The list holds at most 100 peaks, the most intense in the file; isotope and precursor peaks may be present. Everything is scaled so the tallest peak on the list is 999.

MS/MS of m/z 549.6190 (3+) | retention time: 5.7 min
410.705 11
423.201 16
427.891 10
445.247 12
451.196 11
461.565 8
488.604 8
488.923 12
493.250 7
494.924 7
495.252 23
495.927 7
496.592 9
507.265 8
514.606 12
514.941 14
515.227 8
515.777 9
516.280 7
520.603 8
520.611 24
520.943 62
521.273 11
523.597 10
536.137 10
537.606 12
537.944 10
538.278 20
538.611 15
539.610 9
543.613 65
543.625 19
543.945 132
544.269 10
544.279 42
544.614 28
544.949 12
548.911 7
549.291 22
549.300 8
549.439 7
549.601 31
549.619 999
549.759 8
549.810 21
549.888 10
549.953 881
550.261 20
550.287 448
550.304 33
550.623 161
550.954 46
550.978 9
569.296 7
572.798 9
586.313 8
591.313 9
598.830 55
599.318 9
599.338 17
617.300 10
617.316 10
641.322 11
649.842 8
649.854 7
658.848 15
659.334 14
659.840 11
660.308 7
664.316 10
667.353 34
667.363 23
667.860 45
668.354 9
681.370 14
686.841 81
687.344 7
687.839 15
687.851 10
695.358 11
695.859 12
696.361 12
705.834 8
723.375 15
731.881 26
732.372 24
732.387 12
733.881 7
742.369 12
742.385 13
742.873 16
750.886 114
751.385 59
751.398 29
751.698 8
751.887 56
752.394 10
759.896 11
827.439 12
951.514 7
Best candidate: SPEHVNRPINGNGKQ
How sure: very high, 99%
Other possibilities: nothing close
Calculated monoisotopic mass: 1645.8285 Da
Mass error: +4.1 ppm
Share of listed intensity explained: 44%
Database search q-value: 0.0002
Stretches of unproven order: V5-N6, P8-I9, G11-G13
Fragment assignments: 410.705: b7²⁺, 423.201: a4, 451.196: b4, 507.265: b9-NH3²⁺, 515.777: b9²⁺, 516.280: b9²⁺ isotope, 520.611: y14³⁺, 543.613: precursor-H2O³⁺, 543.945: precursor-NH3³⁺, 544.279: precursor-NH3³⁺ isotope, 544.614: precursor-NH3³⁺ 2nd isotope, 544.949: precursor-NH3³⁺ 3rd isotope, 549.619: precursor³⁺, 572.798: b10²⁺, 598.830: y11²⁺, 617.300: y6, 658.848: y12-NH3²⁺, 664.316: b6, 667.363: y12²⁺, 686.841: b13²⁺, 687.344: b13²⁺ isotope, 687.851: b13²⁺ 2nd isotope, 723.375: y13-NH3²⁺, 731.881: y13²⁺, 732.387: y13²⁺ isotope, 742.369: b14-NH3²⁺, 742.873: b14-NH3²⁺ isotope, 750.886: b14²⁺, 751.385: b14²⁺ isotope, 751.887: b14²⁺ 2nd isotope, 752.394: b14²⁺ 3rd isotope, 827.439: y8

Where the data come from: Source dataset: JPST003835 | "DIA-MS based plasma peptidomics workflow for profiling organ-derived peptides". Sample species: Mus musculus. Sample details: material: liver; extract: endogenous peptide extract. Enzyme field: none; sample not digested. For these measurements the instrument was timsTOF HT.